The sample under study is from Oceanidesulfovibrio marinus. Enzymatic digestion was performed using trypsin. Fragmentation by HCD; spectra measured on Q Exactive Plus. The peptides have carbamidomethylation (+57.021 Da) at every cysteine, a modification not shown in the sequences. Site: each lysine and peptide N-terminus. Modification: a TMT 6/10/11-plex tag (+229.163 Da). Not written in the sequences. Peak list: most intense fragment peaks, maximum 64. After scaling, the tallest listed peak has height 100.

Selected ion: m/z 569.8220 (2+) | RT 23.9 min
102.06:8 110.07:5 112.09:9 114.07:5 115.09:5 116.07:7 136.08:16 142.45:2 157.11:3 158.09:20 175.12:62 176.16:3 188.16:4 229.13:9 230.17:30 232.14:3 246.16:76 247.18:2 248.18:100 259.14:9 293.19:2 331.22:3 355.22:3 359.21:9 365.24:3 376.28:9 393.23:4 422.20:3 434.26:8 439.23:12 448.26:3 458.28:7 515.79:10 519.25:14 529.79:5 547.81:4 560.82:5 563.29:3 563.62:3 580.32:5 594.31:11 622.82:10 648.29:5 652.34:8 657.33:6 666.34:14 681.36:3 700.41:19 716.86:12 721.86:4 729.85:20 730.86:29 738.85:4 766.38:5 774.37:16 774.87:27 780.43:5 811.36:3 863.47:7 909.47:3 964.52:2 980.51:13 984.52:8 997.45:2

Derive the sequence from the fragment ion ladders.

With a charge of 2+, the precursor at m/z 569.8220 amounts to 1137.629 Da as a neutral molecule.

y series, C-terminal end first, starting from the mass of water plus a proton (19.018):
y1 175.12: +156.10 = R
y3 439.23: +264.11 = a gap consistent with T + Y
y5 681.36: +242.13 = a gap consistent with E + L/I
y6 780.43: +99.07 = V
MH+ minus the last y ion: 358.21 = E with the terminal +229.16

b series, read from the N-terminus, starting from a proton (1.007):
b1 359.21: +358.20 = E with the terminal +229.16
b2 458.28: +99.07 = V
b4 700.41: +242.13 = a gap consistent with E + L/I
b5 863.47: +163.06 = Y
b6 964.52: +101.05 = T
Subtracting water and the last b ion from MH+: 156.11 = R

Together the steps give EV{242.13}YTR, with each open stretch written as its mass.

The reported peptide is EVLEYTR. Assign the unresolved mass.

- LE: calculated 242.127, observed 242.13
Calculated mass 1137.623 Da; observed 1137.629 Da.

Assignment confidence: 0.99
Fragment assignments: 175.12 y1; 439.23 y3; 681.36 y5; 780.43 y6; 359.21 b1; 458.28 b2; 700.41 b4; 863.47 b5; 964.52 b6; 157.11 y1-H2O; 158.09 y1-NH3; 259.14 y2-NH3; 422.20 y3-NH3; 331.22 a1; 560.82 parent-H2O^2; 102.06 immonium E; 112.09 immonium R-NH3; 136.08 immonium Y; 230.17 whole tag